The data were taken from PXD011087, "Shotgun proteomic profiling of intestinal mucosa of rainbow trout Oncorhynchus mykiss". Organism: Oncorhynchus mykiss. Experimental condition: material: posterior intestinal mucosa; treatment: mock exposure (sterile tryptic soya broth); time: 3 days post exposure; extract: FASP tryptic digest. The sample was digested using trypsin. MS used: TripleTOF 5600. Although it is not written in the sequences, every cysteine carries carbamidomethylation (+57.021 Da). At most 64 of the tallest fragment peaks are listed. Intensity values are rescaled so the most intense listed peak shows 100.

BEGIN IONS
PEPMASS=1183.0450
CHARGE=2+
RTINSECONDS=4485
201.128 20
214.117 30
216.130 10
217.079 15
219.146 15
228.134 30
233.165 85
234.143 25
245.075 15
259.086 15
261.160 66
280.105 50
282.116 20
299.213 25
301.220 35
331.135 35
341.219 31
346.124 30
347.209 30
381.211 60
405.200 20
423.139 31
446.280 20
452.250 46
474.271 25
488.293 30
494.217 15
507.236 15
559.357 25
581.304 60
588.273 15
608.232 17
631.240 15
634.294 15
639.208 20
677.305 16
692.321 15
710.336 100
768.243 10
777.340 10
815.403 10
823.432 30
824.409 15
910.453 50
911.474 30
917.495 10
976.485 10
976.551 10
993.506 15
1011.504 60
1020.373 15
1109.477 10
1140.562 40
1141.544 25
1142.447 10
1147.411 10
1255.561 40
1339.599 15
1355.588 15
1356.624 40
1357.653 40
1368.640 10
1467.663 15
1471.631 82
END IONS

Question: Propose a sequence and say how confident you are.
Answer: LFVGGLCFDTDETSLEEAFSK (prob. 99%)

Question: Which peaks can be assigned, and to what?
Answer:
ion	m/z
y6	710.34
a2	233.17
y13	1471.63
b2	261.16
y5	581.30
y3	381.21
y9	1011.50
y8	910.45
y4	452.25
y12	1356.62
y11	1255.56
y10	1140.56
y7	823.43
internal-VGG	214.12
internal-GGL	228.13
internal-TDE	346.12
y2	234.14
b5	474.27
a5	446.28
internal-DE	245.08
y6-H2O	692.32
y9-H2O	993.51
y12-NH3	1339.60
y2-H2O	216.13

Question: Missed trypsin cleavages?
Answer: There are none.